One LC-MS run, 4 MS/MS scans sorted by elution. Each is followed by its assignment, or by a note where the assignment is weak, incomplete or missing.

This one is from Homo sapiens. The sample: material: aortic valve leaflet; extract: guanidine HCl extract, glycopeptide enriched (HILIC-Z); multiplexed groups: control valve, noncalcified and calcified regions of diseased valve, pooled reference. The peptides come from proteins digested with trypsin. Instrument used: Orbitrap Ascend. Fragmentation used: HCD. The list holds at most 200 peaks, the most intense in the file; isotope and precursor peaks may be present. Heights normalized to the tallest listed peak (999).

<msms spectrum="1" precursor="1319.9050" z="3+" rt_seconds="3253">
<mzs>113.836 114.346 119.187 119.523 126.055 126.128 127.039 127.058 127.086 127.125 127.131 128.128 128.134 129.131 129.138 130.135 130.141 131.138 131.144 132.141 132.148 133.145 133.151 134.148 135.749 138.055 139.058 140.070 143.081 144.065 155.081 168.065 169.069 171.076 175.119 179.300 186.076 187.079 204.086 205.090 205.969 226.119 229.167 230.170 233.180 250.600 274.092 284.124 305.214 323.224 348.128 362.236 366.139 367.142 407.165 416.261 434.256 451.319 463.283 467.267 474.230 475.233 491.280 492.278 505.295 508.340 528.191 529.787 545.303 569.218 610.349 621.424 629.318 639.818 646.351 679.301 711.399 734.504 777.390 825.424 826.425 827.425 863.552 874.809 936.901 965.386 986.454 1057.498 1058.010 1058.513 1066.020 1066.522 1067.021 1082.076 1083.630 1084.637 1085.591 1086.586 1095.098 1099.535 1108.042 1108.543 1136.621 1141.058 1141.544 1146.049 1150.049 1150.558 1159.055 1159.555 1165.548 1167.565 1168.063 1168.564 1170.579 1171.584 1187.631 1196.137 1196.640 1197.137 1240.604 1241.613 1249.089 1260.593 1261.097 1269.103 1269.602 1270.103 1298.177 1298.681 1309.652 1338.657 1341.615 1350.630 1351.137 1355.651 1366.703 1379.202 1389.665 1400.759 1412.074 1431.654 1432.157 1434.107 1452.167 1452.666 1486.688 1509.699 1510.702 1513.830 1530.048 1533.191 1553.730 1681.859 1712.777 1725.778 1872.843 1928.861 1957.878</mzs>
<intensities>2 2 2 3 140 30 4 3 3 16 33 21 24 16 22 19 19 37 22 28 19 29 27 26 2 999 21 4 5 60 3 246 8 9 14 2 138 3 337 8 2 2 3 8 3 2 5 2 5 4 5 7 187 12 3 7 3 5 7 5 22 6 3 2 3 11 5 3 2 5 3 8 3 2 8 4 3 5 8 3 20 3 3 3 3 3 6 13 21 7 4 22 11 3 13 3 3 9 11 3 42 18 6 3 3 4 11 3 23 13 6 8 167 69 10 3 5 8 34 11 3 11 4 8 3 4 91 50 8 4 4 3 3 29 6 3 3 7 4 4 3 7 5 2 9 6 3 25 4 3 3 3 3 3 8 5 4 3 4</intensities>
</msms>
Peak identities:
* 175.12 = y1
* 826.43 = b5
* 1057.50 = b7
* 1241.61 = b9
* 138.06 = ox HexNAc fragment
* 144.07 = ox HexNAc fragment
* 168.07 = ox HexNAc-2H2O
* 186.08 = ox HexNAc-H2O
* 204.09 = ox HexNAc
* 366.14 = ox HexHexNAc
* 1066.52 = Y0^2
* 1168.06 = Y1^2
* 1269.60 = Y2^2
* 1350.63 = Y3^2
* 305.21 = cleaved tag
* 126.13 = reporter ion
* 127.13 = reporter ion
* 127.13 = reporter ion
* 128.13 = reporter ion
* 128.13 = reporter ion
* 129.13 = reporter ion
* 129.14 = reporter ion
* 130.14 = reporter ion
* 130.14 = reporter ion
* 131.14 = reporter ion
* 131.14 = reporter ion
* 132.14 = reporter ion
* 132.15 = reporter ion
* 133.15 = reporter ion
* 133.15 = reporter ion
* 134.15 = reporter ion
* 139.06 = ox HexNAc fragment 13C
* 169.07 = ox HexNAc-2H2O 13C
* 187.08 = ox HexNAc-H2O 13C
* 205.09 = ox HexNAc 13C
* 367.14 = ox HexHexNAc 13C
* 827.43 = b5 13C
* 1067.02 = Y0^2 13C
* 1168.56 = Y1^2 13C
* 1270.10 = Y2^2 13C
* 1351.14 = Y3^2 13C
Candidate sequences:
#1 (tmtpro)-GTFTDC(cam)ALAN(HexNAc5Hex5)MTEQIR 90%
PTMs: a TMTpro tag on the N-terminus, carbamidomethylation on C6 and an N-glycan of composition HexNAc5Hex5 on N10 | Formula: C153[13C]7H262N28[15N]2O80S2 | Theoretical neutral mass: 3956.6973 Da | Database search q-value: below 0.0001 | Protein match: Collagen alpha-2(VI) chain (COL6A2, P12110) | Taxon: Homo sapiens | Order not shown by the fragments: G1-D5, C6-A7, L8-A9, N10-I15

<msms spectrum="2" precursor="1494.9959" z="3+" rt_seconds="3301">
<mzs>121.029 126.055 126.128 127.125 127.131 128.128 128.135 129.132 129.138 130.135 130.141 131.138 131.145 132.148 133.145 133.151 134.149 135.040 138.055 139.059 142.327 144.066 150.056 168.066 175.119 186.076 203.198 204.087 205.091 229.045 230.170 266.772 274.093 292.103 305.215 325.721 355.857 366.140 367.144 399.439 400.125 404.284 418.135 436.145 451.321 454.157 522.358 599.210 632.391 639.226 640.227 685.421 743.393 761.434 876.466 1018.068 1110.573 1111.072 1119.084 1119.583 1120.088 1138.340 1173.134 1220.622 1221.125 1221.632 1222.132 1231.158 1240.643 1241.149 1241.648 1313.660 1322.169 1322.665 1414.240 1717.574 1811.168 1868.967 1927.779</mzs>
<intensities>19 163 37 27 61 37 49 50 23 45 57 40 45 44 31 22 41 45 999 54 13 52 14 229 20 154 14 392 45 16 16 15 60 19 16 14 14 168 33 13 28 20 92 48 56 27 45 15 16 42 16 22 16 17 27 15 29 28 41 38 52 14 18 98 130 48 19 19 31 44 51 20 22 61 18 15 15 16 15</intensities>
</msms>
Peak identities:
* 451.32 = y1
* 522.36 = y2
* 685.42 = y3
* 404.28 = b1
* 632.39 = b3
* 761.43 = b4
* 876.47 = b5
* 138.06 = ox HexNAc fragment
* 144.07 = ox HexNAc fragment
* 168.07 = ox HexNAc-2H2O
* 186.08 = ox HexNAc-H2O
* 204.09 = ox HexNAc
* 274.09 = ox NeuAc-H2O
* 292.10 = ox NeuAc
* 366.14 = ox HexHexNAc
* 1119.08 = Y0^2
* 1220.62 = Y1^2
* 1322.17 = Y2^2
* 305.22 = cleaved tag
* 126.13 = reporter ion
* 127.13 = reporter ion
* 127.13 = reporter ion
* 128.13 = reporter ion
* 128.14 = reporter ion
* 129.13 = reporter ion
* 129.14 = reporter ion
* 130.14 = reporter ion
* 130.14 = reporter ion
* 131.14 = reporter ion
* 131.15 = reporter ion
* 132.15 = reporter ion
* 133.15 = reporter ion
* 133.15 = reporter ion
* 134.15 = reporter ion
* 139.06 = ox HexNAc fragment 13C
* 205.09 = ox HexNAc 13C
* 367.14 = ox HexHexNAc 13C
* 1119.58 = Y0^2 13C
* 1120.09 = Y0^2 13C2
* 1221.13 = Y1^2 13C
* 1221.63 = Y1^2 13C2
* 1222.13 = Y1^2 13C3
* 1322.67 = Y2^2 13C
Candidate sequences:
#1 (tmtpro)-VDLEDFEN(HexNAc5Hex4NeuAc2)NTAYAK(tmtpro) 90%
PTMs: a TMTpro tag on the N-terminus, an N-glycan of composition HexNAc5Hex4NeuAc2 on N8 and a TMTpro tag on K14 | Formula: C173[13C]14H294N26[15N]4O94 | Theoretical neutral mass: 4481.9499 Da | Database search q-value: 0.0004 | Protein match: Microfibril-associated glycoprotein 4 (MFAP4, P55083) | Taxon: Homo sapiens | Order not shown by the fragments: D2-L3, F6-A11

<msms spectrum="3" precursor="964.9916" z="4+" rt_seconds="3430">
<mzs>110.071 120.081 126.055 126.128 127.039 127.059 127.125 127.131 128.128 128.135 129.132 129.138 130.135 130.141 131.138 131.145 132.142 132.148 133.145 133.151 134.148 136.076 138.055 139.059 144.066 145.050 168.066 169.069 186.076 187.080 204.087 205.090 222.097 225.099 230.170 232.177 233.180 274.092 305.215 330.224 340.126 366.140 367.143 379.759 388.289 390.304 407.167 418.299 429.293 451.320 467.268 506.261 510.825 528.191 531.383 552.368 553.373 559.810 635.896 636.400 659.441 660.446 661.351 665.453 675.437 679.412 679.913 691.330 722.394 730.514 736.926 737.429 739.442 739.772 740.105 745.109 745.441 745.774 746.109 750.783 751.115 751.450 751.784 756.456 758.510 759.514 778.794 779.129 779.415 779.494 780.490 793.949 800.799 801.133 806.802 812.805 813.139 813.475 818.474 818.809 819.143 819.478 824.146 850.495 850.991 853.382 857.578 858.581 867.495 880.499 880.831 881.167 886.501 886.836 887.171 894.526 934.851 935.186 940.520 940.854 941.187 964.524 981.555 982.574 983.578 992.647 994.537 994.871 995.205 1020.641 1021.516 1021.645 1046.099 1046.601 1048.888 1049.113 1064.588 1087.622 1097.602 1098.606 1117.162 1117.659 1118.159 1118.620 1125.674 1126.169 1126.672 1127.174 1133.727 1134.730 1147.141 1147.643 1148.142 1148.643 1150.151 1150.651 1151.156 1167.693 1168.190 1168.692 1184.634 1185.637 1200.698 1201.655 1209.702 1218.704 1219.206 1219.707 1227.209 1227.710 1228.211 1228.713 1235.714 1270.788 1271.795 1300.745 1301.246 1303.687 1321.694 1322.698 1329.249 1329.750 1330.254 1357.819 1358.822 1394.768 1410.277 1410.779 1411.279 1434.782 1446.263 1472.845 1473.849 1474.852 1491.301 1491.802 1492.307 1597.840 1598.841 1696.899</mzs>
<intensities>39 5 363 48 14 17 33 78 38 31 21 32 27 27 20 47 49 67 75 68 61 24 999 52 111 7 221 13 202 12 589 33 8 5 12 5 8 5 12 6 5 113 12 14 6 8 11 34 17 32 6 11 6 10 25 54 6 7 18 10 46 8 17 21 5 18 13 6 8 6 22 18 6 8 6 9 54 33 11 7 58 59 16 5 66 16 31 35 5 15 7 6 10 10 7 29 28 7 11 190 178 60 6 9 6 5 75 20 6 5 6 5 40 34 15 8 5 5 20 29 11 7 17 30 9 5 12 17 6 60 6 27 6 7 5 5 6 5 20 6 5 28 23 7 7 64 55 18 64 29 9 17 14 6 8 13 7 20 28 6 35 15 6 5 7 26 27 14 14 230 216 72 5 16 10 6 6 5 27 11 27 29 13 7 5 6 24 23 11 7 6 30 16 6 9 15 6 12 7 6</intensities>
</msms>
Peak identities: nothing assigned
Candidate sequences: unknown

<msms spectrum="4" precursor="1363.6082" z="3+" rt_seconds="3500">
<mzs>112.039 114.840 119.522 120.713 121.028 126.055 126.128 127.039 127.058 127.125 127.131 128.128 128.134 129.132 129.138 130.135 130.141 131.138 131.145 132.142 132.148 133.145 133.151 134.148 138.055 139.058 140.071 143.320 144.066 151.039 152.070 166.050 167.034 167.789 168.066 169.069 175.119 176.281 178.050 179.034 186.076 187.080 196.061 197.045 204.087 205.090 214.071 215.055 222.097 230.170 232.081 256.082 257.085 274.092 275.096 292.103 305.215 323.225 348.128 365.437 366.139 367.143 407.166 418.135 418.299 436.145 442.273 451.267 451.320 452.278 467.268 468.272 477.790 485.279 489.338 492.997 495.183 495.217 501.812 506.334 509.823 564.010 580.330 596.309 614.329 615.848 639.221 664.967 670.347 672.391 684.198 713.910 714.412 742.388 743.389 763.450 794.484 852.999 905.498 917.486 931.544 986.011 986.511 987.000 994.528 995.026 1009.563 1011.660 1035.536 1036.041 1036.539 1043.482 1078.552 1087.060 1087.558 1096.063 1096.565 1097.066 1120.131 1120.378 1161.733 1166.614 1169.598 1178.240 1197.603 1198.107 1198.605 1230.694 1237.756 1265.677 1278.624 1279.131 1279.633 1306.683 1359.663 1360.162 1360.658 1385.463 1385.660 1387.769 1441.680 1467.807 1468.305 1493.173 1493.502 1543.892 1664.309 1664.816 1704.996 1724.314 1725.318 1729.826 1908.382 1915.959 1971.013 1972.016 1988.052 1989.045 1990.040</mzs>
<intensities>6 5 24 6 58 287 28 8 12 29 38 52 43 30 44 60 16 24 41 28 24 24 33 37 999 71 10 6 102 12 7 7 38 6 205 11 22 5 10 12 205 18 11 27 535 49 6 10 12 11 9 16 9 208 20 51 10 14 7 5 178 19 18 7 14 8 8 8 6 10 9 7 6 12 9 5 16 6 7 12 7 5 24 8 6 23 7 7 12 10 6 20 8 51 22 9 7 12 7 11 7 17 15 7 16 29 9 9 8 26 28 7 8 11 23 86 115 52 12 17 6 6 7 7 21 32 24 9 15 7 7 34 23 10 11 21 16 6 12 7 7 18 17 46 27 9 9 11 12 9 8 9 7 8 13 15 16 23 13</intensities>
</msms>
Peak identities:
* 175.12 = y1
* 742.39 = y5
* 1385.66 = y11
* 418.30 = b1
* 138.06 = ox HexNAc fragment
* 144.07 = ox HexNAc fragment
* 168.07 = ox HexNAc-2H2O
* 186.08 = ox HexNAc-H2O
* 204.09 = ox HexNAc
* 274.09 = ox NeuAc-H2O
* 292.10 = ox NeuAc
* 366.14 = ox HexHexNAc
* 994.53 = Y0^2
* 1096.06 = Y1^2
* 1197.60 = Y2^2
* 1359.66 = Y4^2
* 1988.05 = Y0
* 305.22 = cleaved tag
* 126.13 = reporter ion
* 127.13 = reporter ion
* 127.13 = reporter ion
* 128.13 = reporter ion
* 128.13 = reporter ion
* 129.13 = reporter ion
* 129.14 = reporter ion
* 130.14 = reporter ion
* 130.14 = reporter ion
* 131.14 = reporter ion
* 131.15 = reporter ion
* 132.14 = reporter ion
* 132.15 = reporter ion
* 133.15 = reporter ion
* 133.15 = reporter ion
* 134.15 = reporter ion
* 139.06 = ox HexNAc fragment 13C
* 169.07 = ox HexNAc-2H2O 13C
* 187.08 = ox HexNAc-H2O 13C
* 205.09 = ox HexNAc 13C
* 275.10 = ox NeuAc-H2O 13C
* 367.14 = ox HexHexNAc 13C
* 743.39 = y5 13C
* 995.03 = Y0^2 13C
* 1096.57 = Y1^2 13C
* 1097.07 = Y1^2 13C2
* 1198.11 = Y2^2 13C
* 1198.61 = Y2^2 13C2
* 1360.16 = Y4^2 13C
* 1360.66 = Y4^2 13C2
* 1989.05 = Y0 13C
* 1990.04 = Y0 13C2
Candidate sequences:
#1 (tmtpro)-LANLTQGEDQYYLR carrying about 2101 Da of N-glycan of unsettled composition 90%